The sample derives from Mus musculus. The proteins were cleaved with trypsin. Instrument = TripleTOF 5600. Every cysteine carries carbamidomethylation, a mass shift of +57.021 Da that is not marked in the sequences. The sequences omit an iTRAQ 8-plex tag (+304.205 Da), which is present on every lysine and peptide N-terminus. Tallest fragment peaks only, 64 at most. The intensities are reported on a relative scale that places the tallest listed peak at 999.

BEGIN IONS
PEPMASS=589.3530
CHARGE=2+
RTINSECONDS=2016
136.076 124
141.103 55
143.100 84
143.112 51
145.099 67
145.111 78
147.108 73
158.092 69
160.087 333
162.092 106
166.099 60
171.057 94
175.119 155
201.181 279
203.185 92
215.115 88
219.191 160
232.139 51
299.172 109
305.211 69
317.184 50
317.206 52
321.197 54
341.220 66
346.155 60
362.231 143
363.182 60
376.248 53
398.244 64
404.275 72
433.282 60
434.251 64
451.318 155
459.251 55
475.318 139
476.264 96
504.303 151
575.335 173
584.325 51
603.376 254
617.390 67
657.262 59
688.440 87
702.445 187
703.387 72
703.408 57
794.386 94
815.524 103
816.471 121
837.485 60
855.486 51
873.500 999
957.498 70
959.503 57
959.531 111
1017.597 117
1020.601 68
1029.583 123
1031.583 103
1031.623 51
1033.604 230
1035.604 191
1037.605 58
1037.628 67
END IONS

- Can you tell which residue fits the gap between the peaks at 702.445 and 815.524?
  It works out to 113.079, which fits leucine or isoleucine (L/I) (residue mass 113.084).

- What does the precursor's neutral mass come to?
  1176.691 Da, calculated as (m/z − 1.00728) × 2.

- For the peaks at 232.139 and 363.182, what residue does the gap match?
  For a gap of 131.043, the match is methionine (M), with residue mass 131.040.

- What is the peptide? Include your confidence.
  GLQVLMGR
Match confidence: 99%

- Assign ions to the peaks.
  y1-NH3 at 158.092, y1 at 175.119, y2-NH3 at 215.115, y2 at 232.139, tag ion at 305.211, int. LQV at 341.220, y3-NH3 at 346.155, b1 at 362.231, y3 at 363.182, b2 at 475.318, y4 at 476.264, y5 at 575.335, b3 at 603.376, b4 at 702.445, y6 at 703.387, b5 at 815.524, y7 at 816.471

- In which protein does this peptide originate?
  Cytoplasmic FMR1-interacting protein 1 (Cyfip1, Q7TMB8), residues 460 to 467 (other genes whose proteins hold it: 1).

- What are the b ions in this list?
  b1, b2, b3, b4 and b5.

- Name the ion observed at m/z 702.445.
  The annotation at m/z 702.445 is b4, which stands for the first 4 residues (GLQV), charge 1+.

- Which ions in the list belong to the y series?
  y1, y2, y3, y4, y5, y6 and y7.